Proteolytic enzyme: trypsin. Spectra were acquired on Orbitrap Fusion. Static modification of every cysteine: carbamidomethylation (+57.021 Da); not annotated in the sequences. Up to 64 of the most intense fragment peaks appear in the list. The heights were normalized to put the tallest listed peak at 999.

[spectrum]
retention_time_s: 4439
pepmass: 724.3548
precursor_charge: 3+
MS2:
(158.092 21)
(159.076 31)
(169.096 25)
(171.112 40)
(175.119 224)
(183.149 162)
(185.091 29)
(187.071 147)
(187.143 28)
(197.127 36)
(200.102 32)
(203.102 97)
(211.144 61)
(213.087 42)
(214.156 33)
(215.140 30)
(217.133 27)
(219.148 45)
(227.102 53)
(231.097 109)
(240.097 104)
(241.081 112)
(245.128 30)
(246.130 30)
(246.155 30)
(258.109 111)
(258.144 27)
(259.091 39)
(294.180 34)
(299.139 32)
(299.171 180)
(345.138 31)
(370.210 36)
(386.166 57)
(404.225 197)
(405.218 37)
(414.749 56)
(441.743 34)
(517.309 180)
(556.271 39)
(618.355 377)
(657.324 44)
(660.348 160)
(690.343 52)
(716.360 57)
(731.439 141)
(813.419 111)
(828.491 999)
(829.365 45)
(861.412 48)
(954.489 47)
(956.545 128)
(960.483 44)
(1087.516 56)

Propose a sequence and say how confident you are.
VAQADATGDAGEEQPLTLSAAR (confident)

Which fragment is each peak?
175.119	y1
246.155	y2
404.225	y4
517.309	y5
618.355	y6
731.439	y7
828.491	y8
414.749	y8(2+)
956.545	y9
171.112	b2
299.171	b3
370.210	b4
556.271	b6
657.324	b7
829.365	b9
158.092	y1-NH3
159.076	internal TG
183.149	internal PL-CO
187.071	internal AD
187.143	internal LT-CO
197.127	internal LT-H2O
200.102	internal AQ
211.144	internal PL
215.140	internal LT
231.097	internal EE-CO
240.097	internal EQ-H2O
241.081	internal EE-H2O
258.109	internal EQ
259.091	internal EE
345.138	internal DATG
386.166	internal AQAD

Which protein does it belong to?
NADH:ubiquinone oxidoreductase 41 kD complex I subunit (nuoE, Q5LPR9, Ruegeria pomeroyi), residues 308 to 329.